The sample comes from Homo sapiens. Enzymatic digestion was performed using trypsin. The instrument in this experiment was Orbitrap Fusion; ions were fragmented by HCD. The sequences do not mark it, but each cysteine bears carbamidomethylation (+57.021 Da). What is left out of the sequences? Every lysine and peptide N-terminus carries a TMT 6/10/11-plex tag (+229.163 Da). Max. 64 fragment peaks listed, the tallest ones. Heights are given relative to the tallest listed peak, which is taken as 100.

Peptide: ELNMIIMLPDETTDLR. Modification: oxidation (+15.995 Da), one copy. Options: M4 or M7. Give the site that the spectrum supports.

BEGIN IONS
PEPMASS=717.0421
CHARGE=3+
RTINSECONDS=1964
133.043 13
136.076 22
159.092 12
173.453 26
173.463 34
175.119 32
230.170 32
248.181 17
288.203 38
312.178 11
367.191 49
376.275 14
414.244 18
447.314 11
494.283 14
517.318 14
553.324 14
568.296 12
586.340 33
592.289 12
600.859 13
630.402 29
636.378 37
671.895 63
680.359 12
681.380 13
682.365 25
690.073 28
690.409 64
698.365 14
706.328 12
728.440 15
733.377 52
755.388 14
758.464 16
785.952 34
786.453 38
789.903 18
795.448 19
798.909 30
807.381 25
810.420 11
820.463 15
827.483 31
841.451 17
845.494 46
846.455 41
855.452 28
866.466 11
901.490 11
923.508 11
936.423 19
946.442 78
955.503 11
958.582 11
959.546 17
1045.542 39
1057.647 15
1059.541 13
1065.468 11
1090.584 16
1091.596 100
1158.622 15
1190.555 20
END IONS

M4 bears the modification, and the peptide is ELNM[Oxidation]IIMLPDETTDLR. Compatible with b4 at 733.377, b5 at 846.455 and b6 at 959.546: M4. Not compatible: M7.

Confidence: 0.99
What each peak is:
175.119  y1
230.170  whole tag
288.203  y2
586.340  b3
733.377  b4
846.455  b5
946.442  y8
959.546  b6
1059.541  y9
1090.584  b7